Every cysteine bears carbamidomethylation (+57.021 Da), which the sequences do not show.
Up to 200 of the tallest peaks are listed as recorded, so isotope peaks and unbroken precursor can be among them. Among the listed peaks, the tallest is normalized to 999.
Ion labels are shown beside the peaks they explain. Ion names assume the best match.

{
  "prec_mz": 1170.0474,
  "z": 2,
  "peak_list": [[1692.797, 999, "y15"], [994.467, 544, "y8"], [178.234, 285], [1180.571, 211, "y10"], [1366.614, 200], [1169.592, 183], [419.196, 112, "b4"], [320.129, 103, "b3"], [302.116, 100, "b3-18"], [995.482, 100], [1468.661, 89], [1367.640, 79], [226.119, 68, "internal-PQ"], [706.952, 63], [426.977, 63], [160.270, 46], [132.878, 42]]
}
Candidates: {"STMVLDPQTGESVPMEVAYER": 0.90}
Modified residues: none | Formula: C99H159N25O36S2 | Calculated mass: 2338.0821 Da | Mass error: -0.8 ppm | Explained intensity: 65% | Taxon: Trichoplusia ni | Stretches of unproven order: S1-M3, L5-D6, P7-E11, S12-V13, P14-R21

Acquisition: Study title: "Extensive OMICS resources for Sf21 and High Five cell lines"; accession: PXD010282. The study covers Spodoptera frugiperda and Trichoplusia ni. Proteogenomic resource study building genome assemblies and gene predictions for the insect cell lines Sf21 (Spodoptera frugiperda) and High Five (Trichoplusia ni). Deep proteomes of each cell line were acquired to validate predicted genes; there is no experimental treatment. Sample details: strain: High Five; material: cells; extract: tryptic peptides, high pH reversed-phase prefractionated; method: MaxQuant Andromeda peak list, HCD FTMS. The peptides come from proteins digested with trypsin. Fragment peaks have been charge-reduced to 1+ wherever their charge could be determined.